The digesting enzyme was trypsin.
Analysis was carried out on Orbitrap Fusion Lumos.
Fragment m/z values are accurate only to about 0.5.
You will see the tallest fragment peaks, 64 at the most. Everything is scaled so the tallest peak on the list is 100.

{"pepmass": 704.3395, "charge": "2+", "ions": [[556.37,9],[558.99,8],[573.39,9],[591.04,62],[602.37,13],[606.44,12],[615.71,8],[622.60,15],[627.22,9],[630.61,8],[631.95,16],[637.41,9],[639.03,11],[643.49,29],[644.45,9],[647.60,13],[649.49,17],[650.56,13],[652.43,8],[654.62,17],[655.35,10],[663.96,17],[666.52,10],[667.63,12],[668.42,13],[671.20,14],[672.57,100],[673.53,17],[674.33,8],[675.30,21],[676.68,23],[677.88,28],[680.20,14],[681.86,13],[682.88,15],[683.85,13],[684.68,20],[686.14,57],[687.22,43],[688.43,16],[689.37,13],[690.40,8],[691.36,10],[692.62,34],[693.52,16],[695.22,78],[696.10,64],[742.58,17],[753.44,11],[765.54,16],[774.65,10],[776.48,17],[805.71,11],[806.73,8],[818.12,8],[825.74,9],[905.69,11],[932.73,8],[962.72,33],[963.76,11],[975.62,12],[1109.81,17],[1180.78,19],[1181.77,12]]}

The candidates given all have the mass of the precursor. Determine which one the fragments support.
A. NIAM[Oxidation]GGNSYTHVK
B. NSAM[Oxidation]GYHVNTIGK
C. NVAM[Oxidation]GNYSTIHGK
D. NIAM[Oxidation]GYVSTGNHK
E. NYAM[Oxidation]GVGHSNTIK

D. b and y ions with a match: 7 for A, 2 for B, 3 for C, 11 for D and 2 for E.

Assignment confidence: high, 99%
Fragment ions: y5+ at 556.37, y11++ at 591.04, y6+ at 643.49, y6+ isotope at 644.45, b6-NH3+ at 649.49, b6+ at 666.52, parent-H2O++ at 695.22, y7+ at 742.58, b7+ at 765.54, y8+ at 905.69, y9+ at 962.72, y9+ isotope at 963.76, y10+ at 1109.81, y11+ at 1180.78, y11+ isotope at 1181.77